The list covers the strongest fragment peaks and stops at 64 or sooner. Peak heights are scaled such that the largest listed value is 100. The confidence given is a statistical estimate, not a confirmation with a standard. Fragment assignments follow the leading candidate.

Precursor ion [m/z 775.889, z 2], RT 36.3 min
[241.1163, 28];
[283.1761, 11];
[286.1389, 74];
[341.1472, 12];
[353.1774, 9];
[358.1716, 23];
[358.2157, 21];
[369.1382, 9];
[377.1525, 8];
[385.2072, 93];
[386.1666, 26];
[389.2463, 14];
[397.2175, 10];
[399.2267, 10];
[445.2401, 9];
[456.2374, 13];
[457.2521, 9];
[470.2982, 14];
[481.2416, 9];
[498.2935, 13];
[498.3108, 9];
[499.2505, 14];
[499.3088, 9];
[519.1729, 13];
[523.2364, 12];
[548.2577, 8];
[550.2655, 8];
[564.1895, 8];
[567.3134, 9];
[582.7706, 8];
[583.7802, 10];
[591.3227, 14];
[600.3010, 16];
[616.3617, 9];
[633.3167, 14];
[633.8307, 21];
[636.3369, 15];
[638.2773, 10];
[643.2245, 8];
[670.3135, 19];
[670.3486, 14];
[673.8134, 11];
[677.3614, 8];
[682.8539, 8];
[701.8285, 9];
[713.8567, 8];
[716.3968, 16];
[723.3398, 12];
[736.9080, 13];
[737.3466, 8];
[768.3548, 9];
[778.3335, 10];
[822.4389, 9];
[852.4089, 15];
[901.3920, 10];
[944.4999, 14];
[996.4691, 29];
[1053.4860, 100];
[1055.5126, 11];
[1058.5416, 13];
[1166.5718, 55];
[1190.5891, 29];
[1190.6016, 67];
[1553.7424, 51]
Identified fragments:
b3 286.1389
b4 385.2072
a5 470.2982
b5 498.2935
y11^2+ 583.7802
y12^2+ 633.3167
y5 636.3369
y13^2+ 682.8539
y7 852.4089
y9 996.4691
y10 1053.4860
y11 1166.5718
First choice: DAVVLGGSTDNEFVK
Chance of being right: 0.99
Also possible: n/a
Modifications: none; Formula: C67H107N17O25; Explained intensity: 37%; Bonds covered: 7 of 14; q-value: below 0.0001; Stretches of unproven order: D1-A2, G7-S8, T9-D10, N11-K15

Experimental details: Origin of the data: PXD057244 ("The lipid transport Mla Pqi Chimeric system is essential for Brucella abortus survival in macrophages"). The sample originates from Brucella abortus. Experimental condition: material: cell lysate; extract: Strep-tag affinity pull-down of MpcA (MagStrep XT beads). Digested with trypsin. Instrument of acquisition: timsTOF Pro.